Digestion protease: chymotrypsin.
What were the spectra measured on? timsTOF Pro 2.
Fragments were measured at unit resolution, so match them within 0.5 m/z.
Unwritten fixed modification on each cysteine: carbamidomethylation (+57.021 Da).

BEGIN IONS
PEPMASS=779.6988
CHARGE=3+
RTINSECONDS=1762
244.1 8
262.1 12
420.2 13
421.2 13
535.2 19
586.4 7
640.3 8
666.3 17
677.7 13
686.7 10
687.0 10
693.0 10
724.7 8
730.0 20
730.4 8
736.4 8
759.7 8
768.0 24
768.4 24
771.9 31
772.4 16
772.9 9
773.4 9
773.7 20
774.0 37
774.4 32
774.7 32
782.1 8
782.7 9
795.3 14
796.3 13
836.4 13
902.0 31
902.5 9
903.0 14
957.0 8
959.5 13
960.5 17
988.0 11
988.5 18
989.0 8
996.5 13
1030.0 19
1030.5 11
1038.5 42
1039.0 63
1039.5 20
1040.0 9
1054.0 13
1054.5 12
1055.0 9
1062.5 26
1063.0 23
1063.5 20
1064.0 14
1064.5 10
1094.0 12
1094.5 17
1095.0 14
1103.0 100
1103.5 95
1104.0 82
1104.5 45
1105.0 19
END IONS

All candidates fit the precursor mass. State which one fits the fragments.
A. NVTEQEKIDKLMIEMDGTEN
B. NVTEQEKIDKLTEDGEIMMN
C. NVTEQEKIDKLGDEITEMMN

Result: A, NVTEQEKIDKLMIEMDGTEN. Count of matched b and y ions: 15 for A, 4 for B and 5 for C.

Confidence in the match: high
Fragment matches: 244.1: y2-H2O, 262.1: y2, 420.2: y4, 535.2: y5, 666.3: y6, 771.9: b13²⁺, 774.0: parent-H2O³⁺, 795.3: y7, 836.4: b14²⁺, 902.0: b15²⁺, 959.5: b16²⁺, 988.5: b17²⁺, 1039.0: b18²⁺, 1062.5: y18²⁺, 1103.0: b19²⁺